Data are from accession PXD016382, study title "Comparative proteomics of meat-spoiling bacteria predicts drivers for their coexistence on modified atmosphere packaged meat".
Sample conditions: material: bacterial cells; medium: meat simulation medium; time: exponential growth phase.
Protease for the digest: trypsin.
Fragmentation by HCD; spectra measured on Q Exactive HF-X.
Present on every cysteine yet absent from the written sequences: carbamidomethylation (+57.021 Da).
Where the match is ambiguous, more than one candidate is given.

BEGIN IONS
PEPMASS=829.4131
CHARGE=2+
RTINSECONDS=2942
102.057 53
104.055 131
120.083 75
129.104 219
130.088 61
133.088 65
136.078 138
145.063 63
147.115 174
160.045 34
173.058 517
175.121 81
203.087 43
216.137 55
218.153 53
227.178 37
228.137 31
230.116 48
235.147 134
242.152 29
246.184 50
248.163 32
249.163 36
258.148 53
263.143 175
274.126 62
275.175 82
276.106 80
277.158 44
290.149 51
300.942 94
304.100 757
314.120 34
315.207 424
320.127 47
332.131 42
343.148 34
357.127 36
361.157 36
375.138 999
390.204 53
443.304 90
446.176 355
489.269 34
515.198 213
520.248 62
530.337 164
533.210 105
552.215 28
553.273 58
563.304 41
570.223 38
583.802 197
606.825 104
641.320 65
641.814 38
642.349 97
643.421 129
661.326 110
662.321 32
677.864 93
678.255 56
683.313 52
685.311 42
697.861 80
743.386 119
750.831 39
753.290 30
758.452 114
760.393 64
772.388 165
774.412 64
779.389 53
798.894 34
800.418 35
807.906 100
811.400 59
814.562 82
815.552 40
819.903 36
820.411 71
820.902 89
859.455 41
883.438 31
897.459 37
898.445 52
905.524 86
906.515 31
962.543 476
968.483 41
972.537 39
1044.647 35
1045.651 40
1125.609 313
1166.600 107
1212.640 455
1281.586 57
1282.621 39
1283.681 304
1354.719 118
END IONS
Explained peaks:
- y1 +K, 147.115
- y2 +A, 218.153
- y3 +P, 315.207
- y4 +K, 443.304
- y5 +S, 530.337
- y6 +I, 643.421
- y7 +D, 758.452
- y8 +F, 905.524
- y9 +G, 962.543
- y10 +Y, 1125.609
- y10 2+, 563.304
- y11 +S, 1212.640
- y11 2+, 606.825
- y12 +A, 1283.681
- y12 2+, 642.349
- y13 +A, 1354.719
- y13 2+, 677.864
- y14 2+ +M, 743.386
- b1 +[Carbamyl]-E, 173.058
- b2 +M, 304.100
- b3 +A, 375.138
- b4 +A, 446.176
- b5 +S, 533.210
- y1-H2O, 129.104
- y1-NH3, 130.088
- b3-H2O, 357.127
- b5-H2O, 515.198
- a1, 145.063
- a2, 276.106
- precursor-H2O 2+, 820.411
- precursor-NH3 2+, 820.902
- int. MA, 203.087
- int. SK, 216.137
- int. AAS, 230.116
- int. MAA, 274.126
- int. GFD, 320.127
- int. MAAS, 361.157
- immonium E, 102.057
- immonium M, 104.055
- immonium F, 120.083
- immonium Y, 136.078
Call: [Carbamyl]-EMAASYGFDISKPAK
How sure: high, 90%
PTMs: carbamylation on the N-terminus; Mass error: +18.0 ppm; Share of listed intensity explained: 69%; Cleavages seen: 14 of 14; Organism: Carnobacterium divergens; Measured neutral mass: 1656.812 Da